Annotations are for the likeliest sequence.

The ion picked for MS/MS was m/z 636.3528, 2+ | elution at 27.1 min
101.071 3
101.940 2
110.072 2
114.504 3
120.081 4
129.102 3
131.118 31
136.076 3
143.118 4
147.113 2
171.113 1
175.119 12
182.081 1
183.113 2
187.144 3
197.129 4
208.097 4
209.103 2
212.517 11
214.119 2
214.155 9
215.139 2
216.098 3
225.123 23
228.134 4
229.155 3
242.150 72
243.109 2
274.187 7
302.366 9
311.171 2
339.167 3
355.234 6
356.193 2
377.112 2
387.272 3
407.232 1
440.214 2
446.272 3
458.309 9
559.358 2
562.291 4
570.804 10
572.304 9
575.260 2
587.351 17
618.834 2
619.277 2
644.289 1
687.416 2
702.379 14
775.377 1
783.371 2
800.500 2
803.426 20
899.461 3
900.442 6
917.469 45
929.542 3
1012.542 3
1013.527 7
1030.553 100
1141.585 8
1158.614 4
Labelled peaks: 175.119 y(1) +R | 274.187 y(2) +V | 387.272 y(3) +I | 458.309 y(4) +A | 587.351 y(5) +E | 702.379 y(6) +D | 803.426 y(7) +T | 917.469 y(8) +N | 1030.553 y(9) +L | 1158.614 y(10) +Q | 242.150 b(2) +IQ | 355.234 b(3) +L | 899.461 y(8)-H2O | 900.442 y(8)-NH3 | 1012.542 y(9)-H2O | 1013.527 y(9)-NH3 | 1141.585 y(10)-NH3 | 570.804 y(10)-H2O²⁺ | 225.123 b(2)-NH3 | 214.155 a(2) | 216.098 NT internal | 228.134 LN internal | 356.193 QLN internal | 101.071 immonium Q
Peptide call: IQLNTDEAIVR
Estimated confidence: 0.99
Molecular formula: C54H94N16O19 | Calculated monoisotopic mass: 1270.6881 Da | Precursor error: +2.3 ppm | Cleavages seen: 10 of 10 | Neutral mass: 1270.691 Da | Cleavage: one end was not made by the enzyme | Stretches of unproven order: none

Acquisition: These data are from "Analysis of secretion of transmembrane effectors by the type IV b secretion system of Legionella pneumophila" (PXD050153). Sampled organism(s): Legionella pneumophila. The digestion used trypsin. Instrument and fragmentation method: Q Exactive, HCD.